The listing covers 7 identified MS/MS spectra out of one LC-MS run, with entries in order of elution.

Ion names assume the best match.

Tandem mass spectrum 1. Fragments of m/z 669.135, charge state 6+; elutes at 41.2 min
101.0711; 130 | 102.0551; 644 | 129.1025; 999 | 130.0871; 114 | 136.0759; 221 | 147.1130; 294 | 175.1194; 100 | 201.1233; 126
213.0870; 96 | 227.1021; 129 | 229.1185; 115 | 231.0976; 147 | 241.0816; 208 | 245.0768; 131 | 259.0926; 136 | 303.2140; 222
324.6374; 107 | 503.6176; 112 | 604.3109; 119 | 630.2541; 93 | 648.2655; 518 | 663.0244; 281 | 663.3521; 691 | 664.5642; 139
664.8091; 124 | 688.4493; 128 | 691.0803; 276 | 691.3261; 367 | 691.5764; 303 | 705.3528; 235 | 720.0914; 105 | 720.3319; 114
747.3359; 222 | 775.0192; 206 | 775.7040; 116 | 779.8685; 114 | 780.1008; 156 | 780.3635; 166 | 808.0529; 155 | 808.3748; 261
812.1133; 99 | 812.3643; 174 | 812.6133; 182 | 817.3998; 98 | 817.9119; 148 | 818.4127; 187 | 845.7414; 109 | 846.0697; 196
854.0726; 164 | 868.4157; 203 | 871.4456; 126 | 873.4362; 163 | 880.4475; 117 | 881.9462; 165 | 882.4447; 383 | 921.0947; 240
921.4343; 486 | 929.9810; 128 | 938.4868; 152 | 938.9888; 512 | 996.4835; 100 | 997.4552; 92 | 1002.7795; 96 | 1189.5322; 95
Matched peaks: 101.0711 [Q immonium] | 102.0551 [E immonium] | 136.0759 [Y immonium] | 175.1194 [y1] | 303.2140 [y2] | 324.6374 [b5++] | 604.3109 [y5] | 630.2541 [b5-H2O] | 648.2655 [b5] | 705.3528 [y6] | 747.3359 [b6] | 775.0192 [y18+++] | 808.0529 [y19+++] | 845.7414 [y20+++] | 846.0697 [y20+++ isotope] | 868.4157 [y7] | 921.0947 [y22+++] | 921.4343 [y22+++ isotope] | 996.4835 [y8]
ID: C[Carbamidomethyl]KETEVEEEDPELVTC[Carbamidomethyl]KHQC[Carbamidomethyl]QQQQQYTEGDKR
Confidence in the match: fairly confident
PTMs: carbamidomethylation on C1, carbamidomethylation on C16 and carbamidomethylation on C20

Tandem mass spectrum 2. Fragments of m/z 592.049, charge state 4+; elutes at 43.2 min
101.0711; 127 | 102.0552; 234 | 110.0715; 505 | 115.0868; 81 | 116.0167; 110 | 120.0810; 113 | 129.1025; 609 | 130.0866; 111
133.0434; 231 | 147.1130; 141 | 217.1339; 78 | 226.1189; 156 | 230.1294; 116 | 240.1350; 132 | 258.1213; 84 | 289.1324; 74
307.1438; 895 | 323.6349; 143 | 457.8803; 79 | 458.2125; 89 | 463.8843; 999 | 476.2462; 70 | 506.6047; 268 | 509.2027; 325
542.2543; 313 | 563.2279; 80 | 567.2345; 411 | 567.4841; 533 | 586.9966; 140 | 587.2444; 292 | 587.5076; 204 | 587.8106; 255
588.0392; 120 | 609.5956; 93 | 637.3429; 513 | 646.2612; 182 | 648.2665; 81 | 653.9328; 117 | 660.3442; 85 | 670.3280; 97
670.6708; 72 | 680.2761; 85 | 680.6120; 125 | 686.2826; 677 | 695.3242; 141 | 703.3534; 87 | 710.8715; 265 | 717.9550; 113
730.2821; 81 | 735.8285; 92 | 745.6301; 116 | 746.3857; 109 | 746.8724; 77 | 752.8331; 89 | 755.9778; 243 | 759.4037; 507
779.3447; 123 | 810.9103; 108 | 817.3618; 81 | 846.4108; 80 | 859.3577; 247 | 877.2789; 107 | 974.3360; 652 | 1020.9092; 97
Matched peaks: 102.0552 [a1] | 240.1350 [b2-H2O] | 476.2462 [y4] | 660.3442 [y12++] | 670.3280 [y19+++] | 703.3534 [y20+++] | 710.8715 [y13++] | 746.3857 [y14++] | 810.9103 [y15++]
ID: EKVSETAEATANKAAEMKEATR
Confidence in the match: fairly confident
PTMs: none

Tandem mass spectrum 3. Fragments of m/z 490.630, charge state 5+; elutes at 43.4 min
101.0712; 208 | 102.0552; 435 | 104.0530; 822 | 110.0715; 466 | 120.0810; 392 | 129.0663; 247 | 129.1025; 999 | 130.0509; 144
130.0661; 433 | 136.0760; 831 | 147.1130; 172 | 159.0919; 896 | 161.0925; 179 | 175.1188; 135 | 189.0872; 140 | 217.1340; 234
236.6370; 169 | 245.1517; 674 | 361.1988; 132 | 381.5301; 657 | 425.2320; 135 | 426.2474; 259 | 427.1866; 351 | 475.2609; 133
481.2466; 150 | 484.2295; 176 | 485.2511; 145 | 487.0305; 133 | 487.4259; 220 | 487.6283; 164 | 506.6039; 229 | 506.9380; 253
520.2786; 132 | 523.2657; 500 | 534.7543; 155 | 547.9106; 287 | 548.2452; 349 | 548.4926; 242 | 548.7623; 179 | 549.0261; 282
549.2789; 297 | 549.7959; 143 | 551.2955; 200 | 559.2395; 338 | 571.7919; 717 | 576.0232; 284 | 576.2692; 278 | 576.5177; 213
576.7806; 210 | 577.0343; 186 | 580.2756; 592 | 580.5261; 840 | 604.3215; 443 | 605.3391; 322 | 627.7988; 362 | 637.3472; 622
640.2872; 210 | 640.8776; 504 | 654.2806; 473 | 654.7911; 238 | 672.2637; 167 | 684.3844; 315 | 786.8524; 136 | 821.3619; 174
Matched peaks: 101.0712 [Q immonium] | 102.0552 [E immonium] | 104.0530 [M immonium] | 110.0715 [H immonium] | 129.1025 [y1-H2O] | 136.0760 [Y immonium] | 147.1130 [y1] | 159.0919 [W immonium] | 236.6370 [y3-NH3++] | 245.1517 [y3++] | 381.5301 [y9+++] | 487.0305 [prec-H2O^5] | 523.2657 [y8++] | 547.9106 [y13+++] | 548.2452 [y13+++ isotope] | 571.7919 [y9++] | 604.3215 [y4] | 654.2806 [b10++] | 786.8524 [b13++] | 821.3619 [y13++]
ID: MKKEQYSC[Carbamidomethyl]DHPPASWDWRK
Confidence in the match: fairly confident
PTMs: carbamidomethylation on C8

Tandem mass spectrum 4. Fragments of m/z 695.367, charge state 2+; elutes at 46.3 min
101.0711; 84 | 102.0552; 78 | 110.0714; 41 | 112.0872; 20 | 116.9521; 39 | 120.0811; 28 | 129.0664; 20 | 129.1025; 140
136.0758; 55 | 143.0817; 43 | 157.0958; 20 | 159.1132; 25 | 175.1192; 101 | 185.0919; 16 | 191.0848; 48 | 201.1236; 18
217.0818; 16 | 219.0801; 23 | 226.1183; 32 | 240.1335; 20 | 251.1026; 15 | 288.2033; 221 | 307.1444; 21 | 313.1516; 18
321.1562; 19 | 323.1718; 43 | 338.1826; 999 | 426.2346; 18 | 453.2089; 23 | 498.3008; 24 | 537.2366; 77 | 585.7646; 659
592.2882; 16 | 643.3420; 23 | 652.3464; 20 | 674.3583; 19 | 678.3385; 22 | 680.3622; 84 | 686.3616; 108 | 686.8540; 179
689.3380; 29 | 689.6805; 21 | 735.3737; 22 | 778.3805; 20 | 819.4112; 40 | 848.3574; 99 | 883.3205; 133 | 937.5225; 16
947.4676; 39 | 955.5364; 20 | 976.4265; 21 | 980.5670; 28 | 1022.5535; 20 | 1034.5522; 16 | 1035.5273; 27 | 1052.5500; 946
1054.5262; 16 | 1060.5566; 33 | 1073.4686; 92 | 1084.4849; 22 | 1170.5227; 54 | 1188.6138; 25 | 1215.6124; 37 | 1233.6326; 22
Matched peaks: 101.0711 [Q immonium] | 112.0872 [R-NH3 immonium] | 136.0758 [Y immonium] | 157.0958 [a2] | 175.1192 [y1] | 185.0919 [b2] | 226.1183 [internal-PQ] | 313.1516 [b3] | 321.1562 [y2-NH3] | 338.1826 [y2] | 426.2346 [b4] | 453.2089 [y3] | 592.2882 [y4-NH3] | 643.3420 [y10-NH3++] | 686.3616 [prec-H2O++] | 686.8540 [prec-NH3++] | 819.4112 [y6-NH3] | 937.5225 [b8] | 947.4676 [y7-NH3] | 1035.5273 [b9-NH3] | 1052.5500 [b9] | 1060.5566 [y8-NH3] | 1188.6138 [y9-NH3] | 1215.6124 [b10]
ID: SPQLQNLRDYR
Confidence in the match: confident
PTMs: none

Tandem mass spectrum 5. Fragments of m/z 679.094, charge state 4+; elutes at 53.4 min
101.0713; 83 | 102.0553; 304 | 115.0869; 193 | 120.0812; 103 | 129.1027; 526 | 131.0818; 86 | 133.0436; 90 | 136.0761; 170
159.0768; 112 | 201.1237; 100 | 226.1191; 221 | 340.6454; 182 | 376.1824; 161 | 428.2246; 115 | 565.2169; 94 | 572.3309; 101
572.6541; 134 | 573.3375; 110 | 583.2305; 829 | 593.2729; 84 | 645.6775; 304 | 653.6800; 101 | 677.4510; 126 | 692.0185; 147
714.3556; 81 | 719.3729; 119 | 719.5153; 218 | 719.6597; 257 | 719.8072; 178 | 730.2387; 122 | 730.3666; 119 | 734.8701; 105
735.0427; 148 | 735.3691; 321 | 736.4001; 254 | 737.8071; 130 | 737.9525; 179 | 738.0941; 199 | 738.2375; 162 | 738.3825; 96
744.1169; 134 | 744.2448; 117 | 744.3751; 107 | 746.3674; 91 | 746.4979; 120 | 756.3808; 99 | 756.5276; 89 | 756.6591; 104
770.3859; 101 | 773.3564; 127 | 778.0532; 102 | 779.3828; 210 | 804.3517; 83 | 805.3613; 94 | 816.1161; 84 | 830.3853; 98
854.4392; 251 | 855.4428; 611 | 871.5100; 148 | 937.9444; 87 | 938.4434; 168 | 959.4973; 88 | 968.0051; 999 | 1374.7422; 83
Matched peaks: 101.0713 [Q immonium] | 102.0553 [a1] | 120.0812 [F immonium] | 129.1027 [y1-H2O] | 136.0761 [Y immonium] | 340.6454 [b6++] | 565.2169 [b5-H2O] | 583.2305 [b5] | 645.6775 [y17+++] | 855.4428 [y15++] | 871.5100 [y8] | 959.4973 [y17-NH3++] | 968.0051 [y17++] | 1374.7422 [y12]
ID: EHAMNPVPQFTSPDYKPSNKLQGK
Confidence in the match: fairly confident
PTMs: none

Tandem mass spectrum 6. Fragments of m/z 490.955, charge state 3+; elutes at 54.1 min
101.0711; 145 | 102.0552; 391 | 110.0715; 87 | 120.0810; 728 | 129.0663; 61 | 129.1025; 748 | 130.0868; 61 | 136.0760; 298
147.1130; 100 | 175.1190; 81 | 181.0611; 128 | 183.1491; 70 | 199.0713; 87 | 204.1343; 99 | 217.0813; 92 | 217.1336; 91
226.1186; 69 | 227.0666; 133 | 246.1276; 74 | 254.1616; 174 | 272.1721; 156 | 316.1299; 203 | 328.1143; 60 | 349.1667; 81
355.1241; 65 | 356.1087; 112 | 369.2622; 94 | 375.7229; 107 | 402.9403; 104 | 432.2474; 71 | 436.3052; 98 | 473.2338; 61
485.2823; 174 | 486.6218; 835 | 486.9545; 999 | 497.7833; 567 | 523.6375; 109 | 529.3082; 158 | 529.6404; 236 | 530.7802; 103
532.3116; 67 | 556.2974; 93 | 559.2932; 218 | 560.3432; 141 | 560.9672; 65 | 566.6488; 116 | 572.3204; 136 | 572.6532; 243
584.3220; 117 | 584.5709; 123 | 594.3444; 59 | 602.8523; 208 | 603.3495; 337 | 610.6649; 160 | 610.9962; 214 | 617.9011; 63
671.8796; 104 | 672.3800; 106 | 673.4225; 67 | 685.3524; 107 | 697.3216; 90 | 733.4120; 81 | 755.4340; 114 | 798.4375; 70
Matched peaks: 102.0552 [E immonium] | 129.1025 [y1-H2O] | 130.0868 [y1-NH3] | 147.1130 [y1] | 204.1343 [y2] | 226.1186 [b2-H2O] | 432.2474 [y4] | 485.2823 [prec-NH3+++] | 560.3432 [y5] | 671.8796 [y12++] | 672.3800 [y12++ isotope] | 673.4225 [y6] | 685.3524 [b6] | 798.4375 [b7]
ID: KDVNLDLIKVEGK
Confidence in the match: fairly confident
PTMs: none

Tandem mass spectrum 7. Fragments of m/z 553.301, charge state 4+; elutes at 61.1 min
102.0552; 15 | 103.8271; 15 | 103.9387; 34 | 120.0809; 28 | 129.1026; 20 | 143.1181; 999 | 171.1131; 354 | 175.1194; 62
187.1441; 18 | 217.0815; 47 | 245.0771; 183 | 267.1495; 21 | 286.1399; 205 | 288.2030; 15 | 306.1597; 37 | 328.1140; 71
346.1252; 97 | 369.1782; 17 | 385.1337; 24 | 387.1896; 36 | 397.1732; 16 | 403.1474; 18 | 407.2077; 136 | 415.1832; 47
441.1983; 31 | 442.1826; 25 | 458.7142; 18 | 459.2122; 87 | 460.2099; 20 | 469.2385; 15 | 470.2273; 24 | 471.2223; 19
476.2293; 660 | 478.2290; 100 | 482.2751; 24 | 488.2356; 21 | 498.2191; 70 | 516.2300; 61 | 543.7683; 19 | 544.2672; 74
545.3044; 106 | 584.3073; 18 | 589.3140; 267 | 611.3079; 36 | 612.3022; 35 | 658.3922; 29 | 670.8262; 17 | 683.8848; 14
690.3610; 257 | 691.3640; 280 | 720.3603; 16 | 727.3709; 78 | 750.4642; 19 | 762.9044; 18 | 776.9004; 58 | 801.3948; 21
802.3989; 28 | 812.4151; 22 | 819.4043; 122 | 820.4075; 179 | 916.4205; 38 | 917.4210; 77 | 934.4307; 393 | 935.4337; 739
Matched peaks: 102.0552 [E immonium] | 175.1194 [y1] | 288.2030 [y2] | 545.3044 [y5] | 658.3922 [y6] | 727.3709 [b14++] | 776.9004 [b15++]
ID: LPADKAVTREDAEGVIGAELR
Confidence in the match: fairly confident
PTMs: none

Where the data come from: Sample conditions: material: tempeh; extract: SDS lysate, S-Trap tryptic peptides. Digested with trypsin. The measurements used Orbitrap Exploris 480 as the mass spectrometer and HCD for fragmentation.